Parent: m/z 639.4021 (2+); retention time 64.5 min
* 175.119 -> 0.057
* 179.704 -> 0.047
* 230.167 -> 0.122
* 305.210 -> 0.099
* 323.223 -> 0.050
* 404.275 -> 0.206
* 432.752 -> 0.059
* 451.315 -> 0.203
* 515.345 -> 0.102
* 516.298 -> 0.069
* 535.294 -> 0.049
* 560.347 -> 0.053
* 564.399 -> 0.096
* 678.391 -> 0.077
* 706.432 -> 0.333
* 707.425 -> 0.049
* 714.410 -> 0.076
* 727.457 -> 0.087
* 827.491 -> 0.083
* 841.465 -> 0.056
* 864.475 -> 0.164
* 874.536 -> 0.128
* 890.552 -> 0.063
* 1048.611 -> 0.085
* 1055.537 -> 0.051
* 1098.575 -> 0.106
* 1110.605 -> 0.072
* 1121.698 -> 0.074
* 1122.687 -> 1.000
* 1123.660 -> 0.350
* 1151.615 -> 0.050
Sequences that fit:
1) [TMTpro]-VAPSPAK[TMTpro] (favoured, 75%)
Measured neutral mass: 1276.790 Da
Fragment assignments: 706.43 y4, 404.28 b1, 451.32 y1, 874.54 y6, 305.21 tag ion, 827.49 b6

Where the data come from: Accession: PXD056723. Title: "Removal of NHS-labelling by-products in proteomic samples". Species listed for the study: Homo sapiens and Bos taurus. Tryptic digests labelled with TMTpro, quenched/treated with Tris, hydroxylamine or methylamine (or methanol, ammonium hydroxide for protein mix, 3 h); channels pooled and phosphopeptides enriched with magnetic Zr IMAC beads; LC-MS/MS on Orbitrap Ascend. Experimental condition: strain: Expi293; material: cell line tryptic peptides; treatment: Tris quench. Proteolysis was carried out with trypsin. Which instrument and fragmentation? Orbitrap Ascend and HCD.